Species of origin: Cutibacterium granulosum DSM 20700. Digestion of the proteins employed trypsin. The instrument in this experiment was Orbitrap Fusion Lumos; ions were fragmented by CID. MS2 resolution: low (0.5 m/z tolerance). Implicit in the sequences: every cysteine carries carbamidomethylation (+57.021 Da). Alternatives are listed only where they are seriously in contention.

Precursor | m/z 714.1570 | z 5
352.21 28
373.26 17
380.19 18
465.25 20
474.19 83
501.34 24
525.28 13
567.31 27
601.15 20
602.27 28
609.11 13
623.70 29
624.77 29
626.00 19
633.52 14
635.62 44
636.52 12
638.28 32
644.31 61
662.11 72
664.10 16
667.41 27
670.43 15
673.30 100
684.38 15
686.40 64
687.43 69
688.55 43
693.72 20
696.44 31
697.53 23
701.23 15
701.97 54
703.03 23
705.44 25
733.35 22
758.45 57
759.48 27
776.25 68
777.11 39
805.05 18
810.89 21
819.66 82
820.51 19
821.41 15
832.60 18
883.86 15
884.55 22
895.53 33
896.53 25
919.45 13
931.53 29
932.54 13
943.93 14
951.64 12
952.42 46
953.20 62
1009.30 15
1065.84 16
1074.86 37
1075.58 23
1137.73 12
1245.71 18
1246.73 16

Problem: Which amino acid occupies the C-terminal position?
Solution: Arginine (R)

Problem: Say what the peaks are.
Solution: 373.26 = y3 +VVR | 501.34 = y4 +Q | 687.43 = y5 +W | 758.45 = y6 +A | 895.53 = y7 +H | 1137.73 = y10 +GGQ | 633.52 = y11++ +Q | 662.11 = y12++ +G | 832.60 = y15++ +LMP | 644.31 = y17+++ +EH | 352.21 = b3 +LTH | 465.25 = b4 +I | 602.27 = b5 +H | 931.53 = b8 +LTD | 1075.58 = b10 +GS | 819.66 = b15++ | 883.86 = b16++ +E | 952.42 = b17++ +H | 635.62 = b17+++ | 1009.30 = b18++ +L | 673.30 = b18+++ | 1074.86 = b19++ +M | 670.43 = y5-NH3 | 759.48 = y6 isotope | 932.54 = b8 isotope

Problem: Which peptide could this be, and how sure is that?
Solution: LTHIHLTDGSGSFRDEHLMPGQGGQHAWQVVR
Certainty: secure, 99%

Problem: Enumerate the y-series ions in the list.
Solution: y3, y4, y5, y6, y7, y10, y11, y12, y15 and y17.

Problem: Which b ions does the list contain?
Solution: b3, b4, b5, b8, b10, b15, b16, b17, b18 and b19.